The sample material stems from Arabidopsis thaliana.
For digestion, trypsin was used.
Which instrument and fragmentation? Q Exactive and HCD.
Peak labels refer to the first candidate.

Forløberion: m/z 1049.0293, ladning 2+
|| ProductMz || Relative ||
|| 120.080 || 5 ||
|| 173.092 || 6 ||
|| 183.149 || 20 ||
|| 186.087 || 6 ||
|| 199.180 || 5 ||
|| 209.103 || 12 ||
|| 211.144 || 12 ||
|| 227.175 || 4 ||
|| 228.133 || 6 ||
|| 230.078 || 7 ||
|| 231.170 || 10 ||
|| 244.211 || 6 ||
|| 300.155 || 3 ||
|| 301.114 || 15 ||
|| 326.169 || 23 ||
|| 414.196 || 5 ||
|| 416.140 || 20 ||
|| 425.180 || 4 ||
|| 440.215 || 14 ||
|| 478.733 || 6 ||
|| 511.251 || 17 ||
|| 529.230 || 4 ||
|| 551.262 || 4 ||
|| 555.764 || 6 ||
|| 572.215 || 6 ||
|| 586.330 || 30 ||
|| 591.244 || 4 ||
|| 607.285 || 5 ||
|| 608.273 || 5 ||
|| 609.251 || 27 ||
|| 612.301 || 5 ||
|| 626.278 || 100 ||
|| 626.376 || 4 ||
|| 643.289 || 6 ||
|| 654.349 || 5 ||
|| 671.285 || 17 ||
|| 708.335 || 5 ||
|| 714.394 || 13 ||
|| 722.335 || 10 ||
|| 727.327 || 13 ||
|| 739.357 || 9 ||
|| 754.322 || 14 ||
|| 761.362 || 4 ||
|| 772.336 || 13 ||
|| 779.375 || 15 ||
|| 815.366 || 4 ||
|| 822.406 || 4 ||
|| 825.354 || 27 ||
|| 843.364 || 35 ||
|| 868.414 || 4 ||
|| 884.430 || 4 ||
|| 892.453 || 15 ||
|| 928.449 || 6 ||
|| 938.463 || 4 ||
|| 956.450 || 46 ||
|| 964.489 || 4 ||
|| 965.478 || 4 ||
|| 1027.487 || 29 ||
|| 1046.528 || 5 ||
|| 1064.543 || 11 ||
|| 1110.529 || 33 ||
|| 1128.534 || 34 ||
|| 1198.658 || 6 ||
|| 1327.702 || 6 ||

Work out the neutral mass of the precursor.
2096.044 Da, calculated as (m/z − 1.00728) × 2.

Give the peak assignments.
b(2) = 209.103, y(2) = 231.170, ADI internal = 300.155, DNA internal = 301.114, PID internal = 326.169, IDNA internal = 414.196, DNAD internal = 416.140, b(4) = 425.180, PIDN internal = 440.215, PIDNA internal = 511.251, b(11)-H2O++ = 555.764, b(5) = 572.215, b(6)-CH4SO = 607.285, PIDNAD internal = 626.278, a(6) = 643.289, b(6) = 671.285, b(7)-CH4SO = 708.335, b(7)-H2O = 754.322, b(7) = 772.336, a(8) = 815.366, b(8)-H2O = 825.354, b(8) = 843.364, b(9)-CH4SO = 892.453, a(9) = 928.449, b(9) = 956.450, b(10) = 1027.487, b(11)-CH4SO = 1064.543, b(11)-H2O = 1110.529, b(11) = 1128.534

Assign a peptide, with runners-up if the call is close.
AHTDM(+15.99)VTAIATPIDNADIIV
Conf.: 0.99

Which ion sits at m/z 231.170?
The ion at m/z 231.170 is y(2), corresponding to the last 2 residues (IV), charge 1+.

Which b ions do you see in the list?
b2, b4, b5, b6, b7, b8, b9, b10 and b11.

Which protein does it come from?
Small ribosomal subunit protein RACK1z (RACK1A, O24456), residues 13 to 32.